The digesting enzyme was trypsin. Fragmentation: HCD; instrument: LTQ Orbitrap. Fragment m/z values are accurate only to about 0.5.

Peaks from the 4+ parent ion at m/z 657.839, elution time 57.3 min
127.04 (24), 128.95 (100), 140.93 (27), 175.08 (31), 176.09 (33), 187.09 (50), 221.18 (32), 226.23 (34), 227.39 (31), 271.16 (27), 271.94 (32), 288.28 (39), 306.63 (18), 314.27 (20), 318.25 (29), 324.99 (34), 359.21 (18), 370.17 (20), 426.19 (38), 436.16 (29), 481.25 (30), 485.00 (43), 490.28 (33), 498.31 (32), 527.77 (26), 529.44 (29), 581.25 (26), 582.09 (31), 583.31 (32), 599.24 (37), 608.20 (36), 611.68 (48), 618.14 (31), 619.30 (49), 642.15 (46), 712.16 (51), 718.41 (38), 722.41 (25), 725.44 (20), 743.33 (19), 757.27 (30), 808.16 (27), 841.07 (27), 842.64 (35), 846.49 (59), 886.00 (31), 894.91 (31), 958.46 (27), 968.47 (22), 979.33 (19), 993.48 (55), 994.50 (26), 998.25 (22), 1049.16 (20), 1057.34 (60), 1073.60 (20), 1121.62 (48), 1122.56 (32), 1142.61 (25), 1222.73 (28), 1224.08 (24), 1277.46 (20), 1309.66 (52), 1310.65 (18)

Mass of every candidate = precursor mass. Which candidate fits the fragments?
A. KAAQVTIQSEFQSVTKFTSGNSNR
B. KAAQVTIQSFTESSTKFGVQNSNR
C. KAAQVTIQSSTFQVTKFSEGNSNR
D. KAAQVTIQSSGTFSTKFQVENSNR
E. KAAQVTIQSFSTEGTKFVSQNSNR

(D)
Counting the matched b and y ions gives 9 for A, 12 for B, 9 for C, 17 for D and 11 for E.

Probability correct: 0.99
Interpreted peaks: 175.08 (y1); 271.16 (b3); 359.21 (y3-NH3); 481.25 (b5-NH3); 490.28 (y4); 498.31 (b5); 599.24 (b6); 619.30 (y5); 718.41 (y6); 808.16 (y14^2+); 846.49 (y7); 894.91 (y16^2+); 993.48 (y8); 994.50 (y8 iso1); 1121.62 (y9); 1122.56 (y9 iso1); 1222.73 (y10); 1309.66 (y11); 1310.65 (y11 iso1)